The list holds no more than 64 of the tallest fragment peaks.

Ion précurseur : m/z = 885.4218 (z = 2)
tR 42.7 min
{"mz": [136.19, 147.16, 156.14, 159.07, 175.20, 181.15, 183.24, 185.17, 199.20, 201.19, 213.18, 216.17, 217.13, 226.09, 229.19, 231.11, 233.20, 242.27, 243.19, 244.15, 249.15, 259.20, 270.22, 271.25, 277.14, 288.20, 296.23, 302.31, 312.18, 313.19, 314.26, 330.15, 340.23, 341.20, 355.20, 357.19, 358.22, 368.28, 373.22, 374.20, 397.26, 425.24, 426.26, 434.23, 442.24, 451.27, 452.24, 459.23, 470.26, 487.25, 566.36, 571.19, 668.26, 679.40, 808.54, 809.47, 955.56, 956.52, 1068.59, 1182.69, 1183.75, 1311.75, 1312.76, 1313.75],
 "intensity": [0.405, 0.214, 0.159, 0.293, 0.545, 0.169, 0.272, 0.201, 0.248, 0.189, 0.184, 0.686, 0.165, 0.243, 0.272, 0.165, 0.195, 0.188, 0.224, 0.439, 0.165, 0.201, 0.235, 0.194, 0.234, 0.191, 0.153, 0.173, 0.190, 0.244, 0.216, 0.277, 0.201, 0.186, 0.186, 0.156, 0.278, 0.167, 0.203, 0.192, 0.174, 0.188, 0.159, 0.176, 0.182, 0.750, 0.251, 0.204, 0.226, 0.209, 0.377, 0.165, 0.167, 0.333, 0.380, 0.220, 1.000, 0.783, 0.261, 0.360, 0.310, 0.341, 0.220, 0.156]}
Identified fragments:
| m/z | ion |
|---|---|
| 136.19 | imm. Y |
| 175.20 | y1 |
| 199.20 | b2-NH3 |
| 216.17 | b2 |
| 270.22 | y2-H2O |
| 288.20 | y2 |
| 302.31 | a3 |
| 312.18 | b3-H2O |
| 313.19 | b3-NH3 |
| 330.15 | b3 |
| 442.24 | b4-NH3 |
| 451.27 | y3 |
| 452.24 | y3 isotope |
| 459.23 | b4 |
| 566.36 | y4 |
| 571.19 | b5-NH3 |
| 679.40 | y5 |
| 808.54 | y6 |
| 809.47 | y6 isotope |
| 955.56 | y7 |
| 956.52 | y7 isotope |
| 1068.59 | y8 |
| 1182.69 | y9 |
| 1183.75 | y9 isotope |
| 1311.75 | y10 |
| 1312.76 | y10 isotope |
Match: TNNEENIFEIDYIR
Match probability: 99%
Alternative assignments: none in contention
PTMs: none
Formula: C77H116N20O28
Precursor error: +1.3 ppm
Taxon: Apis mellifera
Order taken from the database: T1-N2

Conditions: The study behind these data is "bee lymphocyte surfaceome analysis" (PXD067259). Organism(s): Apis mellifera. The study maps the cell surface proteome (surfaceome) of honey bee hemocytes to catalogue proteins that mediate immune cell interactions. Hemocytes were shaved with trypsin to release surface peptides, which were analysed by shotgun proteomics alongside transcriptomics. Cleavage enzyme: trypsin. Fragment spectra were generated by HCD and measured on Orbitrap Exploris 240. Expect fragment mass errors of up to 0.5 m/z.